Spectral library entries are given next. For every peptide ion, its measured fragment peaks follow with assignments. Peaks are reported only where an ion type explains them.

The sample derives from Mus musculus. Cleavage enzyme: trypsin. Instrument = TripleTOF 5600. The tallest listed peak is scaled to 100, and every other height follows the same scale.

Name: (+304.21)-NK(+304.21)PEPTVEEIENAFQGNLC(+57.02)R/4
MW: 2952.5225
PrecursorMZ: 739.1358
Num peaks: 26
175.119 19 y1
305.210 16 tag ion
318.124 19 y2-NH3
335.153 22 y2
391.256 16 a1
419.250 23 b1
426.275 29 b2^2
448.230 19 y3
539.320 32 b4^2
556.258 17 int PTVEE
562.276 20 y4
619.307 100 y5
629.377 19 b6-H2O^2
687.910 20 b7^2
730.329 34 y6-NH3
747.358 68 y6
752.441 34 b8^2
851.551 18 b2
894.423 57 y7
965.453 34 y8
1079.505 37 y9
1275.733 31 b6
1356.798 17 b7-H2O
1632.899 100 b9
1745.967 37 b10
2060.128 17 b13
Estimated probability: 0.99